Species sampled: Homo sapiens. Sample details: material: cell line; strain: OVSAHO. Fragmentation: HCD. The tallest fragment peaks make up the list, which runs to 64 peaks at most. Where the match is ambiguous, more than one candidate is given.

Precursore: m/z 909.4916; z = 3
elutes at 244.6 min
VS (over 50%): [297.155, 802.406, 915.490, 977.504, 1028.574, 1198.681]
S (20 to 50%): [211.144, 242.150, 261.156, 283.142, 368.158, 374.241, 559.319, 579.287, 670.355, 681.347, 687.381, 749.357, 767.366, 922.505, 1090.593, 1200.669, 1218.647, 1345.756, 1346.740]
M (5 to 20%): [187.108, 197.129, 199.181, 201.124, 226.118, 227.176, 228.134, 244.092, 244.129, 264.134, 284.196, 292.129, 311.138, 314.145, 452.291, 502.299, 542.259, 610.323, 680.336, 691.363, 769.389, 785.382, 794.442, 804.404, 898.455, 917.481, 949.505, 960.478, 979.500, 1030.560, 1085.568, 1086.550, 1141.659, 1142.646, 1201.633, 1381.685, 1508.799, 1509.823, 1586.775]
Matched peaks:
int LL-CO	199.181
int PL	211.144
int QP	226.118
int LL	227.176
int LN	228.134
int LQ	242.150
int DQ	244.092
y2-NH3	244.129
y2	261.156
int QY-CO	264.134
int QPG	283.142
int GIL	284.196
int QY	292.129
b3	297.155
int YF	311.138
int QGQ	314.145
int YFG	368.158
y3	374.241
y4	502.299
y5	559.319
b6	579.287
y6-NH3	670.355
b7	680.336
y6	687.381
b8-H2O	749.357
b8	767.366
y7-NH3	785.382
y7	802.406
y8-NH3	898.455
y8	915.490
a10	949.505
b10-NH3	960.478
b10	977.504
y9	1028.574
b11	1090.593
y10	1141.659
y11	1198.681
b12	1218.647
y12	1345.756
y13	1508.799
Proposed sequence: PAQPGQTSPLLQYFGILLDQGQLNK
Confidence in the match: 0.99
Other possibilities: none
Formula: C124H196N32O37 | Theoretical neutral mass: 2725.4439 Da | Error: +3.3 ppm | Matched intensity: 77% | Cleavages seen: 18 of 24 | Species: Homo sapiens | Measured neutral mass: 2725.453 Da